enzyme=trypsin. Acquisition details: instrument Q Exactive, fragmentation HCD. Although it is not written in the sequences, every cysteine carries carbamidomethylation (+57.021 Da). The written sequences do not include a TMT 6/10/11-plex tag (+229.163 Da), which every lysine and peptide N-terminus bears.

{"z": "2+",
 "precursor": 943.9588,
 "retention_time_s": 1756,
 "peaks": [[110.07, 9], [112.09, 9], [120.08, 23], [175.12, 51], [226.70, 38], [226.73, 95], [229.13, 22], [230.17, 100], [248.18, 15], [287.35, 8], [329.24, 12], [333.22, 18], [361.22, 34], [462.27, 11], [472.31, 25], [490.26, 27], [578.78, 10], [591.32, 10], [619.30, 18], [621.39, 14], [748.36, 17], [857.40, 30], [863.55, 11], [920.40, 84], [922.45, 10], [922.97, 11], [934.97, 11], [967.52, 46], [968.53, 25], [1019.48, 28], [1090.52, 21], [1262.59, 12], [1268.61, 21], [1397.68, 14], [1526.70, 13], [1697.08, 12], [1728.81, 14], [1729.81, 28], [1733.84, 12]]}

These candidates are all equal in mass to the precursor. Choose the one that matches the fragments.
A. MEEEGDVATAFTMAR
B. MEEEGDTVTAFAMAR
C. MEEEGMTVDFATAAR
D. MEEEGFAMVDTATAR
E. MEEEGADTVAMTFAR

A (MEEEGDVATAFTMAR).

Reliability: firm
Peaks accounted for: [(112.09, "immonium R-NH3"), (120.08, "immonium F"), (175.12, "y1"), (229.13, "y2-NH3"), (230.17, "cleaved tag"), (333.22, "a1"), (361.22, "b1"), (462.27, "a2"), (490.26, "b2"), (591.32, "a3"), (619.30, "b3"), (748.36, "b4"), (920.40, "b6"), (934.97, "parent-H2O++"), (967.52, "y9"), (968.53, "y9 isotope"), (1019.48, "b7"), (1090.52, "b8"), (1262.59, "b10"), (1268.61, "y12"), (1397.68, "y13"), (1526.70, "y14")]